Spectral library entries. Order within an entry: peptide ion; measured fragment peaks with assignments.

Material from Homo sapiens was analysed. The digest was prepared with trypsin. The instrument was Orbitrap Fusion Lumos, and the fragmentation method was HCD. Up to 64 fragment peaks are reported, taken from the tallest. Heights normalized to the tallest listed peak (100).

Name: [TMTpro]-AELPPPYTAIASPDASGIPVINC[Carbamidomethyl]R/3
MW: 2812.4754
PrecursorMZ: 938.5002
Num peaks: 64
175.119 3 y1+
213.086 4 int PD
230.170 3
284.124 5 int PDA
305.214 4 intact tag
325.187 3
335.149 3 y2+
358.176 3 int PPY
358.219 25
371.156 3 int ASPD
376.251 4 b1+
388.287 3
406.745 14
418.298 3
427.233 5
428.177 3 int PDASG
441.213 12
449.192 8 y3+
451.319 7
455.229 6 int PPPY
455.271 8
505.294 16 b2+
508.341 2
512.250 4
513.266 5
536.803 6
538.266 22
541.261 4 int PDASGI
556.276 5 int PPPYT
562.276 5 y4+
578.322 27
587.327 10
590.383 5 a3+
595.373 5
600.368 5 b3-H2O+
609.303 7
613.840 28
617.375 5
618.378 100 b3+
622.845 4
627.313 5 int PPPYTA
715.431 23 b4+
740.397 5
741.372 5 y6-NH3+
758.397 73 y6+
797.467 2
811.434 5
871.481 3 y7+
898.466 3
928.502 12 y8+
1015.534 9 y9+
1072.599 4 b7+
1086.571 18 y10+
1110.541 3
1156.547 4
1201.599 5 y11+
1244.683 6 b9+
1269.627 3
1298.651 48 y12+
1357.767 4 b10+
1385.682 23 y13+
1438.706 3 y14-H2O+
1456.720 17 y14+
1569.802 3 y15+
Confidence: high

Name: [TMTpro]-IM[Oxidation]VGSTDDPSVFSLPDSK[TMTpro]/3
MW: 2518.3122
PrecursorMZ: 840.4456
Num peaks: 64
120.080 6 immonium F
136.075 2
157.097 3 int VG
167.081 9 int PS-H2O
185.092 6 int PS
213.086 4 int DP
230.170 5
238.154 2
256.165 2
266.149 5 int PSV-H2O
282.108 6
283.170 2
284.160 2 int PSV
305.214 6 intact tag
332.108 3 int TDD
361.215 4
375.719 13 y4++
388.287 4
390.303 3 a1+
418.298 14 b1+
420.241 2
446.249 3
451.319 18 y1+
476.161 3
501.334 2 b2-CH4SO+
531.382 8
538.351 24 y2+
552.271 3
561.276 6
565.333 11 b2+
570.281 4
575.229 2
618.808 5
635.307 2
636.401 3 a3+
644.313 3
644.465 13
653.318 4
653.378 11 y3+
662.324 2
664.401 14 b3+
702.854 4
721.423 13 b4+
732.419 3 y4-H2O+
741.518 3
749.428 4
750.430 100 y4+
754.938 3
755.440 5
808.454 10 b5+
812.591 5
856.414 4
863.514 5 y5+
909.501 5 b6+
950.546 7 y6+
960.531 2 b7-CH4SO+
1024.528 13 b7+
1075.556 9 b8-CH4SO+
1097.614 6 y7+
1121.545 3 b8-H2O+
1139.555 49 b8+
1305.628 9 b10-H2O+
1323.639 5 b10+
1422.707 3 b11+
Confidence: high

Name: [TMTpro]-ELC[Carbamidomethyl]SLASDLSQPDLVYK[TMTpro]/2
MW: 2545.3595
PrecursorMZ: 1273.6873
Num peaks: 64
112.100 3
115.401 4
115.404 3
138.054 3
141.520 4
144.087 3
146.713 3
149.423 3
151.763 3
153.883 3
167.085 4
178.242 15
204.086 4
230.170 13
233.156 4
253.757 4
289.495 4
298.176 4
303.180 4
305.214 9 intact tag
326.171 4 int PDL
326.228 4
382.403 5
434.256 32 b1+
445.241 5
451.319 48 y1+
489.766 5
519.344 6 a2+
544.931 4
547.341 11 b2+
552.833 4
614.383 63 y2+
707.372 13 b3+
713.451 25 y3+
766.411 4 a4+
788.789 4
794.402 17 b4+
803.398 4
826.536 26 y4+
839.649 4
879.490 9 a5+
889.476 11 b5-H2O+
907.487 33 b5+
978.524 37 b6+
1038.614 100 y6+
1065.557 15 b7+
1149.649 8 y7-NH3+
1166.676 10 y7+
1180.582 48 b8+
1209.590 11
1253.707 14 y8+
1264.681 14 prec-H2O++
1293.670 19 b9+
1362.681 8 b10-H2O+
1366.787 19 y9+
1380.698 10 b10+
1397.727 9
1481.807 6 y10+
1490.747 17 b11-H2O+
1508.754 33 b11+
1568.840 10 y11+
1639.891 6 y12+
1720.839 7 b13+
1833.927 6 b14+
Confidence: high

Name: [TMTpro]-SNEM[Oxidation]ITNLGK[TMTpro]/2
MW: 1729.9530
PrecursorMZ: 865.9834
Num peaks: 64
178.242 2
230.170 7
232.176 2
305.214 6 intact tag
388.288 2
392.246 4 b1+
433.273 5
451.320 9 y1+
506.288 4 b2+
508.341 15 y2+
580.309 2
607.337 3 a3+
621.425 5 y3+
635.332 7 b3+
718.368 6 b4-CH4SO+
726.445 2
735.467 8 y4+
777.442 3
778.462 10
782.366 5 b4+
790.965 2
805.952 3
811.972 2
824.979 3
825.471 8
831.452 5 b5-CH4SO+
833.984 100 prec-CH4SO++
836.515 9 y5+
856.975 3 prec-H2O++
857.469 4 prec-NH3++
858.472 4
889.508 3
895.448 3 b5+
932.502 4 b6-CH4SO+
941.522 2
949.597 4 y6+
953.505 2
996.500 3 b6+
1032.635 3 y7-CH4SO+
1046.542 6 b7-CH4SO+
1110.539 4 b7+
1131.629 2
1151.661 3
1159.625 8 b8-CH4SO+
1161.673 2 y8-CH4SO+
1216.651 3 b9-CH4SO+
1223.623 3 b8+
1234.691 2
1275.719 2 y9-CH4SO+
1362.763 2
1437.795 4
1493.813 2
1494.822 5
1505.822 4
1506.825 9
1508.840 4
1509.835 9
1511.843 18
1569.822 2
1570.828 4
1572.837 3
1573.828 4
1574.834 5
1575.841 7
Confidence: high